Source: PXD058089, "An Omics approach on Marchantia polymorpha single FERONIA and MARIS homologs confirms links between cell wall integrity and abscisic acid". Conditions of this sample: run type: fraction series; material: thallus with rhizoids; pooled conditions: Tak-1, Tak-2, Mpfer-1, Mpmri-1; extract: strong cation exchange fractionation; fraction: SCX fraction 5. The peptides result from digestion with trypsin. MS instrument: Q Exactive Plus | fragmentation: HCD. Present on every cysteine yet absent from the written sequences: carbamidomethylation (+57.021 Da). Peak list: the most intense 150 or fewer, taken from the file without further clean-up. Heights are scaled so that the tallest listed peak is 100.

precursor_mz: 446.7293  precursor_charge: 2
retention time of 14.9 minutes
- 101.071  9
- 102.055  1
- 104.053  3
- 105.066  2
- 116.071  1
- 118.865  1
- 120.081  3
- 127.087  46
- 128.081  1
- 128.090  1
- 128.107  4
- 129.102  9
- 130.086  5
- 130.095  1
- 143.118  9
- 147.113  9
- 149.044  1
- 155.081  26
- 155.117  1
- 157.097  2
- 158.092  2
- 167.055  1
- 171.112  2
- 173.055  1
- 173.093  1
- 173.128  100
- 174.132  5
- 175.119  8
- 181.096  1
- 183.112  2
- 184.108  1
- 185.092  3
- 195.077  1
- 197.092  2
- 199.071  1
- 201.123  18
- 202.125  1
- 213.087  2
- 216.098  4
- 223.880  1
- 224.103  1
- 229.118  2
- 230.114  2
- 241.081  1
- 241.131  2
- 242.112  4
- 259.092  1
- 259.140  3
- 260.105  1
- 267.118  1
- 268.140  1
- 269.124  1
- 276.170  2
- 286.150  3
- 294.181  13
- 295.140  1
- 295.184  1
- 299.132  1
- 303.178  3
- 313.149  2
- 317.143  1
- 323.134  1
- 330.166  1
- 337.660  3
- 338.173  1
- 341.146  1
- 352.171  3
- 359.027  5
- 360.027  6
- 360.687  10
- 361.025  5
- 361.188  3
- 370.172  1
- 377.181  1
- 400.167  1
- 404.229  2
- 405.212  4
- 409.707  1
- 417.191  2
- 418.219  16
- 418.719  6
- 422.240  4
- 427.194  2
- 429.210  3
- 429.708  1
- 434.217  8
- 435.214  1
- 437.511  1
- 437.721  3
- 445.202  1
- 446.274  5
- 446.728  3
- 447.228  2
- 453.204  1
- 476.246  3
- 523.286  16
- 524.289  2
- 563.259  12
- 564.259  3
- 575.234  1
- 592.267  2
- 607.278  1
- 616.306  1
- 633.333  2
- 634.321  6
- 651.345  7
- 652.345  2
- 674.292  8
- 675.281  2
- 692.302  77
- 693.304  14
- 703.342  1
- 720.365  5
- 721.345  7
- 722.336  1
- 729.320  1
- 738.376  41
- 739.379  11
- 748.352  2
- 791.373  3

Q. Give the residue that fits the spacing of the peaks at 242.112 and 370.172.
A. The two peaks differ by 128.060; this matches glutamine (Q), residue mass 128.059.

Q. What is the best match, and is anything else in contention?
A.
1) GPSQTQFK: high

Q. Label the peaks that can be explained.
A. 101.07 (immonium Q) | 120.08 (immonium F) | 127.09 (a2) | 128.09 (a2+i) | 129.10 (y1-18) | 130.09 (y1-17) | 147.11 (y1) | 155.08 (b2) | 224.10 (b3-18) | 242.11 (b3) | 276.17 (y2-18) | 294.18 (y2) | 295.14 (internal PSQ-18) | 295.18 (y2+i) | 299.13 (internal SQT-18) | 313.15 (internal PSQ) | 317.14 (internal SQT) | 360.69 (y6-18^2) | 361.19 (y6-18^2+i) | 370.17 (b4) | 377.18 (internal TQF) | 404.23 (y3-18) | 405.21 (y3-17) | 409.71 (y7-17^2) | 418.22 (y7^2) | 418.72 (y7^2+i) | 422.24 (y3) | 437.72 (parent-18^2) | 445.20 (internal SQTQ) | 446.73 (parent^2) | 447.23 (parent^2+i) | 453.20 (b5-18) | 523.29 (y4) | 524.29 (y4+i) | 633.33 (y5-18) | 634.32 (y5-17) | 651.35 (y5) | 652.35 (y5+i) | 720.37 (y6-18) | 721.35 (y6-17) | 729.32 (b7-17) | 738.38 (y6) | 739.38 (y6+i)
Probable co-eluting peptide: TVEEMQR, 2+, precursor 446.71. Ions: 175.12 (y1) | 201.12 (b2) | 303.18 (y2) | 330.17 (b3) | 434.22 (y3) | 563.26 (y4) | 692.30 (y5) | 791.37 (y6)